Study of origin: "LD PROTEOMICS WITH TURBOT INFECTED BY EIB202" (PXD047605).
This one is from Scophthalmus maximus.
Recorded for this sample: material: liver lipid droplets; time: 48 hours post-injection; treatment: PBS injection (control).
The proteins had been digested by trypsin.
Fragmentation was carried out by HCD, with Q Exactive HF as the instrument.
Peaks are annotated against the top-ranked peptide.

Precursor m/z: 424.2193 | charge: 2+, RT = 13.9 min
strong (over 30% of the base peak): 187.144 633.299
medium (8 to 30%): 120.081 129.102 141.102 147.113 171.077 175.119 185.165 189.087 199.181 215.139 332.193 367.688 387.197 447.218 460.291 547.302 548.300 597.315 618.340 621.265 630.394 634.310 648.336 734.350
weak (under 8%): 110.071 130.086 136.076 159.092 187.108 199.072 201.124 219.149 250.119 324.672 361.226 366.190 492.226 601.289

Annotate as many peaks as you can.
147.113: y1 +K; 332.193: y3 +GQ; 447.218: y4 +D; 633.299: y5 +W; 215.139: b2 +TI; 129.102: y1-H2O; 130.086: y1-NH3; 187.144: a2; 159.092: Imm-W

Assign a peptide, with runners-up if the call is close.
TIWDGQK (highly likely)

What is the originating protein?
Adenylyl cyclase-associated protein (F2P81_023220, A0A6A4RWY2), residues 477 to 483 (not unique: other genes encoding it, 1).

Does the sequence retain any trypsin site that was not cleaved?
There are none.